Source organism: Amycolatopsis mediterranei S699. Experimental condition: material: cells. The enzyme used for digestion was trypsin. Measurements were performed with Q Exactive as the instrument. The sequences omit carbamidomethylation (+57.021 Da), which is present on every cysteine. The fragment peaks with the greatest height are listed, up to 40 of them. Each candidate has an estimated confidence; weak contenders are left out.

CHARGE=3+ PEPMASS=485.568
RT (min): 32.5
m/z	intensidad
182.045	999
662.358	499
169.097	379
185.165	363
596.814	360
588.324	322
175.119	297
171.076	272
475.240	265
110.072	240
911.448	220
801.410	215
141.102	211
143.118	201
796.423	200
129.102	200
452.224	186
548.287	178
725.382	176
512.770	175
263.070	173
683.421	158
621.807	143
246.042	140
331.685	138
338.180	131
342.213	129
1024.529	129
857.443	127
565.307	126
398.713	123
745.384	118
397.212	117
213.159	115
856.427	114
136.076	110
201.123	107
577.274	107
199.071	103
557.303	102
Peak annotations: y1 = 175.119; y2 = 338.180; y3 = 475.240; y4 = 588.324; y5 = 725.382; y6 = 796.423; y6++ = 398.713; y7 = 911.448; y8 = 1024.529; y8++ = 512.770; y9++ = 548.287; y10++ = 596.814; b2 = 263.070; b2-CH4SO = 199.071; immonium H = 110.072; immonium Y = 136.076
What it could be:
1. DM[Oxidation]PALDAHLHYR (prob. 0.99)
Formula: C63H95N19O19S
Matched intensity: 38%
Cleavages seen: 10 of 11
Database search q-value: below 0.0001
Source protein: Oligoribonuclease (RAM_36335, A0A9R0P3T5)
Protein's organism: Amycolatopsis mediterranei